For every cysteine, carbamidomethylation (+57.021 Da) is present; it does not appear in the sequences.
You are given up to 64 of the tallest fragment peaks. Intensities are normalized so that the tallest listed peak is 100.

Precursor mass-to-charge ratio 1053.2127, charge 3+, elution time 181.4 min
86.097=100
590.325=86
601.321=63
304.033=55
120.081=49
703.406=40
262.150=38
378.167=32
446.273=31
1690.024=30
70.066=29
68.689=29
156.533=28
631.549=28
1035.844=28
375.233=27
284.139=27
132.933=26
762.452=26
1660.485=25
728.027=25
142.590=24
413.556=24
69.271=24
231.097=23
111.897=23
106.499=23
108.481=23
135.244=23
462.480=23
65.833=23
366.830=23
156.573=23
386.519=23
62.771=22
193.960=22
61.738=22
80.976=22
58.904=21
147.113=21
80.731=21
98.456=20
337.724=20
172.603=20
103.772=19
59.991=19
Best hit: TSGSLSLIHELGAAETEFLPWSQIGSALSR
How sure: 60%
Runners-up: other (40%)
Neutral mass: 3156.616 Da
Marked peaks: 70.066 is imm(P); 86.097 is imm(L/I); 120.081 is imm(F); 262.150 is y2; 375.233 is y3; 378.167 is TEF internal; 446.273 is y4; 590.325 is y6; 601.321 is y11^2; 703.406 is y7

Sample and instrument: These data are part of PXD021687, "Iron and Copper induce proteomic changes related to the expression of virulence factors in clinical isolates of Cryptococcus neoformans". The sample was taken from Cryptococcus neoformans VNI. Enzyme: trypsin. Mass spectrometer: Q Exactive HF.